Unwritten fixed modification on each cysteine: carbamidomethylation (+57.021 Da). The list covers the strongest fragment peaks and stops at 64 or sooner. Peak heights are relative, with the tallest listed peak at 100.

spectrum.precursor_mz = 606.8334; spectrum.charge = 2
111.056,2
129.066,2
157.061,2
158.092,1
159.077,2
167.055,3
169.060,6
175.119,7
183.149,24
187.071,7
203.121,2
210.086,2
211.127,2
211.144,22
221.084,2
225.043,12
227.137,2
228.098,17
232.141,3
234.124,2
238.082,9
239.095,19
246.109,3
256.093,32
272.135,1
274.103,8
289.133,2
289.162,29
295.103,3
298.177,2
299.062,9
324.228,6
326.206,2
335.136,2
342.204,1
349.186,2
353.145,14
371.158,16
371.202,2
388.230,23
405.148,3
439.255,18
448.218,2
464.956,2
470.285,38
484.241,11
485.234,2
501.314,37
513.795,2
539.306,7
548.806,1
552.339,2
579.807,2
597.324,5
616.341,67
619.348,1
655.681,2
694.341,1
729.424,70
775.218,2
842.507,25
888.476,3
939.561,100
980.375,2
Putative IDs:
1) (ac)-GSSPLLDIVGGR (prob. 99%)
Mods: acetylation on the N-terminus
Elemental formula: C52H89N15O18
Error: +1.0 ppm
Bond coverage: 10 of 11
Protein match: Azurocidin (AZU1, P20160)
Residues: 20-31
Protein's organism: Homo sapiens
Measured neutral mass: 1211.652 Da
Order not shown by the fragments: G1-S2
Ions assigned:
158.092 → y1-17
159.077 → a2
169.060 → b2-18
175.119 → y1
183.149 → int. PL-28
187.071 → b2
211.144 → int. PL
232.141 → y2
246.109 → a3
256.093 → b3-18
272.135 → y3-17
274.103 → b3
289.162 → y3
298.177 → int. SPL
324.228 → int. PLL
342.204 → int. LLD
353.145 → b4-18
371.158 → b4
371.202 → y4-17
388.230 → y4
439.255 → int. PLLD
470.285 → y9^2
484.241 → b5
501.314 → y5
513.795 → y10^2
548.806 → y11-17^2
552.339 → int. PLLDI
597.324 → b6
616.341 → y6
694.341 → b7-18
729.424 → y7
842.507 → y8
939.561 → y9

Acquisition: Material from Homo sapiens was analysed. Fragmentation by HCD.